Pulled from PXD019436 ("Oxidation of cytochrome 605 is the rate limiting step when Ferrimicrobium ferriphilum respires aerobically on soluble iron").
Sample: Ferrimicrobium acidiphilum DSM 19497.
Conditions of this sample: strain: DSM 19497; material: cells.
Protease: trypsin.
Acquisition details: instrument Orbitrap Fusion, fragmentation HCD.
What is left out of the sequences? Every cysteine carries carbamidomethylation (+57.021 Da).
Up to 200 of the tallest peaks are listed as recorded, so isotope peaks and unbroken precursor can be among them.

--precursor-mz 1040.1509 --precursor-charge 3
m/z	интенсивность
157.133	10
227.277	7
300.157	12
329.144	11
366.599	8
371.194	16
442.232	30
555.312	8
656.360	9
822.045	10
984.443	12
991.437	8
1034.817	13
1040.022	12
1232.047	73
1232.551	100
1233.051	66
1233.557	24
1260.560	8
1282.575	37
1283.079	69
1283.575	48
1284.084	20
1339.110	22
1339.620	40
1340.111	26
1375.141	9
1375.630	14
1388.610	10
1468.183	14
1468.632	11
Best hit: AIDAAITPLEAAYDSDLGEFADWHNQER (prob. 90%)
Modified residues: none
Elemental formula: C137H200N36O48
Mass error: -0.2 ppm
Share of listed intensity explained: 85%
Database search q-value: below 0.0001
Neutral mass: 3117.431 Da
Stretches of unproven order: A1-D3, P8-A12, Y13-L17, G18-A21, D22-R28
Matched peaks:
y7: 984.443
y11: 1388.610
y16++: 991.437
y21++: 1232.047
y22++: 1282.575
y23++: 1339.110
b3: 300.157
b4: 371.194
b5: 442.232
b6: 555.312
b7: 656.360
a2: 157.133
y21++ M+1: 1232.551
y21++ M+2: 1233.051
y21++ M+3: 1233.557
y22++ M+1: 1283.079
y22++ M+2: 1283.575
y22++ M+3: 1284.084
y23++ M+1: 1339.620
y23++ M+2: 1340.111